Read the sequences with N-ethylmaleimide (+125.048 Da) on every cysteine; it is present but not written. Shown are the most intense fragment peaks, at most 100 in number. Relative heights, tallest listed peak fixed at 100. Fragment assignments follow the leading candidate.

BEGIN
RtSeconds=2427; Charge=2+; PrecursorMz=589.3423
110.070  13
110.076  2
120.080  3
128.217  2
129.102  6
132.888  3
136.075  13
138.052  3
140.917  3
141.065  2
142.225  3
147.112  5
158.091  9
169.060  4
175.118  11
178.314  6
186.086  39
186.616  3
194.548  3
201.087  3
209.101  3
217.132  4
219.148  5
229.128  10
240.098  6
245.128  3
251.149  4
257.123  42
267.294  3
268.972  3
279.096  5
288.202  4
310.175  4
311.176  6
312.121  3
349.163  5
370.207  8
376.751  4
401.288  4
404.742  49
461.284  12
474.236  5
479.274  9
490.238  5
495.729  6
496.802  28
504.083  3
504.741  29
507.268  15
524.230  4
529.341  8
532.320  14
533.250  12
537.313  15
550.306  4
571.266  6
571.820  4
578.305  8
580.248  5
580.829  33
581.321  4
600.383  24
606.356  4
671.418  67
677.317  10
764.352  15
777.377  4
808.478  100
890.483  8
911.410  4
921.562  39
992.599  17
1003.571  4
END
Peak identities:
ion	m/z
y7	808.478
y6	671.418
y7 2+	404.742
b3	257.123
y8	921.562
b2	186.086
precursor-NH3 2+	580.829
y9 2+	496.802
y5	600.383
y9	992.599
b5	507.268
y10 2+	532.320
H immonium	110.070
y8 2+	461.284
y1	175.118
a3	229.128
a5	479.274
a2	158.091
b9	890.483
b4	370.207
b6	578.305
y4	529.341
b3-NH3	240.098
b5-NH3	490.238
b2-NH3	169.060
b10	1003.571
a6	550.306
LH internal	251.149
y2	288.202
y3	401.288
b5-H2O 2+	245.128
HA internal	209.101
Possible peptides:
* NAALHAAQILR: confident
Modifications: none
Formula: C51H88N18O14
Theoretical neutral mass: 1176.6727 Da
Precursor mass error: -2.3 ppm
Backbone bonds with an ion: 10 of 10
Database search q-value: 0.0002
Order taken from the database: none

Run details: The study covers Yarrowia lipolytica and Rhodotorula toruloides. Experimental condition: strain: IFO0880; material: cells; method: label-free data-dependent acquisition, Orbitrap Fusion Lumos. The peptides come from proteins digested with trypsin. The peptide ions were fragmented by HCD.